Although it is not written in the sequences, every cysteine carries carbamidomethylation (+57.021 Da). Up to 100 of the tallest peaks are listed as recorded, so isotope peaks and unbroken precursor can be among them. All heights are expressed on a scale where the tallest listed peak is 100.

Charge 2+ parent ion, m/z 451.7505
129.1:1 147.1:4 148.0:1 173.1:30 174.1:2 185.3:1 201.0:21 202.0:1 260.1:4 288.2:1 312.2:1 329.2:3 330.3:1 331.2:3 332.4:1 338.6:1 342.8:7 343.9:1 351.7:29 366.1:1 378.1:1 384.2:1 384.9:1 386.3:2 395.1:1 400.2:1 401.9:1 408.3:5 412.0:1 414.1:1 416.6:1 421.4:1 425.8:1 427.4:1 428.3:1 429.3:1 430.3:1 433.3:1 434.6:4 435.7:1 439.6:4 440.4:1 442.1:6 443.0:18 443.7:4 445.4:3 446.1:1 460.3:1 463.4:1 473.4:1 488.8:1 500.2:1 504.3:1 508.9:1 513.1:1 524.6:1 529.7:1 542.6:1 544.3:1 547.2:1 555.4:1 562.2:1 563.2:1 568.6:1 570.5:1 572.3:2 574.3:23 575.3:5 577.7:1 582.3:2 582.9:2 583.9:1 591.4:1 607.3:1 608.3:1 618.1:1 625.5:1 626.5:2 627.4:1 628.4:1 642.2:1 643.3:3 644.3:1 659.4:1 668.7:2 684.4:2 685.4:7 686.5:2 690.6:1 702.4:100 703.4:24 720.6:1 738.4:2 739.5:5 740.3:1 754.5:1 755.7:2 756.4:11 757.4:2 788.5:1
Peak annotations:
  147.1 y1 +K
  260.1 y2 +I
  331.2 y3 +A
  574.3 y5 +NE
  702.4 y6 +Q
  351.7 y6²⁺
  408.3 y7²⁺ +L
  201.0 b2 +SL
  329.2 b3 +Q
  643.3 b6 +NEA
  756.4 b7 +I
  684.4 y6-H2O
  685.4 y6-NH3
  738.4 b7-H2O
  739.5 b7-NH3
  173.1 a2
  443.0 precursor-H2O²⁺
  575.3 y5 isotope
  644.3 b6 isotope
  686.5 y6-NH3 isotope
  703.4 y6 isotope
  740.3 b7-NH3 isotope
  757.4 b7 isotope
Rank 1: SLQNEAIK [confident, 99%]
Mass error: -0.5 ppm
Intensity explained: 77%
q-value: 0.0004
Protein match: Uncharacterized protein YqeY (yqeY, P54464)
Taxon: Bacillus subtilis
Observed mass: 901.486 Da
Residues the ladder does not order: N4-E5

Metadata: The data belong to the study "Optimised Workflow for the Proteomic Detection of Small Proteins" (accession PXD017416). Organism: Bacillus subtilis subsp. subtilis str. 168. Digest: trypsin. The fragmentation method was CID. Low-resolution MS/MS; allow 0.5 m/z on fragment masses.